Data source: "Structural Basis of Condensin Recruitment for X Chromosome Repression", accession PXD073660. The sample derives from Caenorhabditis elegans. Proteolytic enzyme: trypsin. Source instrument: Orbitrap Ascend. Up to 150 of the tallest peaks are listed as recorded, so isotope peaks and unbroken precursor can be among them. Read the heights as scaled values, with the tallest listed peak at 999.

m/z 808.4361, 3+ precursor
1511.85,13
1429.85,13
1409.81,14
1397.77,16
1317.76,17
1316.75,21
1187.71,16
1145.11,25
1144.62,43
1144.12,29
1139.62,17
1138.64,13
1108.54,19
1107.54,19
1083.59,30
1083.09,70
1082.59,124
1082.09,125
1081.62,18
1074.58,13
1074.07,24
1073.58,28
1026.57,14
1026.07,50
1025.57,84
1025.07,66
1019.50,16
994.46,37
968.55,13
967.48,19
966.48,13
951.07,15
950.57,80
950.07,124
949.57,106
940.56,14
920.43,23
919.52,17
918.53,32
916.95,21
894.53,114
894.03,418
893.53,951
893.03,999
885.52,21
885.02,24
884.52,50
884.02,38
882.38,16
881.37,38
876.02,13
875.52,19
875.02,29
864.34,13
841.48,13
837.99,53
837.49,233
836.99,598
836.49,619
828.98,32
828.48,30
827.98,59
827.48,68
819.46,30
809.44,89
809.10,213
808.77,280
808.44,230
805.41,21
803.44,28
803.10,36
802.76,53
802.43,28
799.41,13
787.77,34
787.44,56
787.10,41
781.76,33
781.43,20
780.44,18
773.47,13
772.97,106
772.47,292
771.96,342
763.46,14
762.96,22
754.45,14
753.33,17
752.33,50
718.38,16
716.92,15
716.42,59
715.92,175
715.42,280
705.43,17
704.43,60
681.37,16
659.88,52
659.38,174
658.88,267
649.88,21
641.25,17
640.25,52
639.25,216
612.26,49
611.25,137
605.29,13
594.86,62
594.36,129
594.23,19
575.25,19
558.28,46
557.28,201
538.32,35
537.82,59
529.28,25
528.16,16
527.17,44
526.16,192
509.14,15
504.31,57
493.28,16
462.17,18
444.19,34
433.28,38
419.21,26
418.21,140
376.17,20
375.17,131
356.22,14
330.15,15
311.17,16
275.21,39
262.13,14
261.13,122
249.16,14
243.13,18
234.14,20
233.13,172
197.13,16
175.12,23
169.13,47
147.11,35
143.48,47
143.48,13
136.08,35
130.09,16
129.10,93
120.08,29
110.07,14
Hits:
* M(ox)INC(triox)LLELLELRVDTVAGTKK, 0.90
Mods: oxidation on M1 and trioxidation on C4; Mass error: +2.2 ppm; Backbone bonds with an ion: 18 of 20; Protein: Condensin complex subunit 1 (dpy-28, Q9U2M1); Protein positions: 208-228; Protein's organism: Caenorhabditis elegans; Residues the ladder does not order: T15-V16, G18-T19
Interpreted peaks:
- 129.10: y1-H2O
- 130.09: y1-NH3
- 147.11: y1
- 197.13: b2-CH4SO
- 233.13: a2
- 234.14: a2 iso1
- 243.13: int. LE
- 261.13: b2
- 262.13: b2 iso1
- 275.21: y2
- 311.17: b3-CH4SO
- 356.22: int. LLE
- 375.17: b3
- 376.17: b3 iso1
- 433.28: y4
- 462.17: b4-CH4SO
- 504.31: y5
- 509.14: b4-NH3
- 526.16: b4
- 527.17: b4 iso1
- 537.82: y10^2+
- 538.32: y10^2+ iso1
- 575.25: b5-CH4SO
- 594.36: y11^2+
- 594.86: y11^2+ iso1
- 611.25: a5
- 612.26: a5 iso1
- 639.25: b5
- 640.25: b5 iso1
- 641.25: b5 iso2
- 649.88: y12-H2O^2+
- 658.88: y12^2+
- 659.38: y12^2+ iso1
- 659.88: y12^2+ iso2
- 704.43: y7
- 705.43: y7 iso1
- 715.42: y13^2+
- 715.92: y13^2+ iso1
- 716.42: y13^2+ iso2
- 716.92: y13^2+ iso3
- 752.33: b6
- 753.33: b6 iso1
- 762.96: y14-H2O^2+
- 771.96: y14^2+
- 772.47: y14^2+ iso1
- 772.97: y14^2+ iso2
- 773.47: y14^2+ iso3
- 787.10: precursor-CH4SO^3+
- 787.44: precursor-CH4SO^3+ iso1
- 787.77: precursor-CH4SO^3+ iso2
- 802.43: precursor-H2O^3+
- 802.76: precursor-NH3^3+
- 803.10: precursor-NH3^3+ iso1
- 803.44: precursor-NH3^3+ iso2
- 808.44: precursor^3+
- 808.77: precursor^3+ iso1
- 809.10: precursor^3+ iso2
- 809.44: precursor^3+ iso3
- 819.46: y8
- 827.48: y15-H2O^2+
- 827.98: y15-H2O^2+ iso1
- 828.48: y15-H2O^2+ iso2
- 828.98: y15-H2O^2+ iso3
- 836.49: y15^2+
- 836.99: y15^2+ iso1
- 837.49: y15^2+ iso2
- 837.99: y15^2+ iso3
- 864.34: b7-NH3
- 881.37: b7
- 882.38: b7 iso1
- 884.02: y16-H2O^2+
- 884.52: y16-H2O^2+ iso1
- 885.02: y16-H2O^2+ iso2
- 885.52: y16-H2O^2+ iso3
- 893.03: y16^2+
- 893.53: y16^2+ iso1
- 894.03: y16^2+ iso2
- 894.53: y16^2+ iso3
- 918.53: y9
- 919.52: y9 iso1
- 940.56: y17-H2O^2+
- 949.57: y17^2+
- 950.07: y17^2+ iso1
- 950.57: y17^2+ iso2
- 951.07: y17^2+ iso3
- 994.46: b8
- 1025.07: y18^2+
- 1025.57: y18^2+ iso1
- 1026.07: y18^2+ iso2
- 1026.57: y18^2+ iso3
- 1073.58: y19-NH3^2+
- 1074.07: y19-NH3^2+ iso1
- 1082.09: y19^2+
- 1082.59: y19^2+ iso1
- 1083.09: y19^2+ iso2
- 1083.59: y19^2+ iso3
- 1107.54: b9
- 1108.54: b9 iso1
- 1138.64: y20^2+
- 1187.71: y11
- 1316.75: y12
- 1317.76: y12 iso1